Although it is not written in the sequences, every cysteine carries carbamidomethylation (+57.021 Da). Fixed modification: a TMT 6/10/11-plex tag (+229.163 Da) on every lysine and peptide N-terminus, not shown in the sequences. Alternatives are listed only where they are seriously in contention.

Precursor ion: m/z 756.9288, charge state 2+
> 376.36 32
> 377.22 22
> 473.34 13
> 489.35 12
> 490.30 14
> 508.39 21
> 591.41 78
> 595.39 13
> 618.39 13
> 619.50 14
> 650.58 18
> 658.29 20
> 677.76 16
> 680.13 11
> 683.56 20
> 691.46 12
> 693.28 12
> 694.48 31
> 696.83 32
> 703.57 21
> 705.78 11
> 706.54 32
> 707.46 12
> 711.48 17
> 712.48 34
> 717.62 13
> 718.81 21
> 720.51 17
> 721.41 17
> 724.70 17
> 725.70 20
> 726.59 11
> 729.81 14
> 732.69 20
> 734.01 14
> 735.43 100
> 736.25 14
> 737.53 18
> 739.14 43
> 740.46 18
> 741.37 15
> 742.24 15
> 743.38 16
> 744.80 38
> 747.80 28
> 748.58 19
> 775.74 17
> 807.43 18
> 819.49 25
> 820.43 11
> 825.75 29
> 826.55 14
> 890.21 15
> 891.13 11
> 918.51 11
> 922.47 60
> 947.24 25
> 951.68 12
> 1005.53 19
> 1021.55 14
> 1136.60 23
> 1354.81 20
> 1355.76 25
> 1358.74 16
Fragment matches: [(376.36, "y1 +K"), (591.41, "y3 +TN"), (706.54, "y4 +D"), (819.49, "y5 +L"), (918.51, "y6 +V"), (1136.60, "y8 +MS"), (508.39, "b2 +FM"), (595.39, "b3 +S"), (694.48, "b4 +V"), (807.43, "b5 +L"), (922.47, "b6 +D"), (473.34, "y2-17"), (490.30, "y2 or b2-18"), (1005.53, "y7 or b7-18"), (707.46, "y4 iso1"), (820.43, "y5 iso1")]
Hits:
  FMSVLDTNK: 0.99
Molecular formula: C62[13C]8H115N13[15N]2O19S
Share of listed intensity explained: 30%
Cleavages seen: 7 of 8
Measured neutral mass: 1511.843 Da
Order not fixed by the main ion series: T7-N8

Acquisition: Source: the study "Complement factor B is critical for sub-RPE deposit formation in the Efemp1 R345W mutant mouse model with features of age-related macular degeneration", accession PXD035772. The sample under study is from Mus musculus. For digestion, trypsin was used. Precursors were fragmented using CID; instrument: Orbitrap Fusion Lumos. Fragments were measured at unit resolution, so match them within 0.5 m/z.